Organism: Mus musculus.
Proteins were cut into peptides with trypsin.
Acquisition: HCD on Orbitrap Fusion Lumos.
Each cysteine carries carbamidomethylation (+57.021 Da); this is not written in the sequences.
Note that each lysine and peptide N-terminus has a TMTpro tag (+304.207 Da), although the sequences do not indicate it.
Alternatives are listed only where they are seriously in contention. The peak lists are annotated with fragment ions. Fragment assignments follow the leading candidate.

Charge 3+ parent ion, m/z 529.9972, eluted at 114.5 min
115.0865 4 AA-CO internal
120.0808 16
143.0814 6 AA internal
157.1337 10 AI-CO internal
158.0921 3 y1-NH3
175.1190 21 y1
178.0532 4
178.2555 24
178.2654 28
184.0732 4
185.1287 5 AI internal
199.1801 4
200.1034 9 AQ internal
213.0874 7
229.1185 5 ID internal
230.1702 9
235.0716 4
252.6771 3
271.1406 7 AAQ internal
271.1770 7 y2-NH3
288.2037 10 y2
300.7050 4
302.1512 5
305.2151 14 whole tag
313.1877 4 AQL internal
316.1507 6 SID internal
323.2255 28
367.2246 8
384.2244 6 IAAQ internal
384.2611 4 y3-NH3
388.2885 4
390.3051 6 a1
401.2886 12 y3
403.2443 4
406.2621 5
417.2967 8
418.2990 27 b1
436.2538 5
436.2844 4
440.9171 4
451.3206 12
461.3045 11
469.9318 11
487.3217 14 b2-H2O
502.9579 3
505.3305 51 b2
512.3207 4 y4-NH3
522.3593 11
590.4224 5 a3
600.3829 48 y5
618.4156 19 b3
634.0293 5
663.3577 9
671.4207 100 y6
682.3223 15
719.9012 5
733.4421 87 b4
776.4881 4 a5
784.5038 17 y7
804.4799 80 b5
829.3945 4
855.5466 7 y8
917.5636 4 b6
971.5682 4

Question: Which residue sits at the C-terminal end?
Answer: Arginine, R.

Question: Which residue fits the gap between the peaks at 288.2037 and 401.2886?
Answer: The gap is 113.0849, which matches leucine or isoleucine (L/I), residue mass 113.0841.

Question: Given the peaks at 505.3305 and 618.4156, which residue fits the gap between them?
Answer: Between the peaks lies a gap of 113.0851, matching leucine or isoleucine (L/I), for which the residue mass is 113.0841.

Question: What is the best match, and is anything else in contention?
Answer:
#1 LSIDAIAAQLLR	99%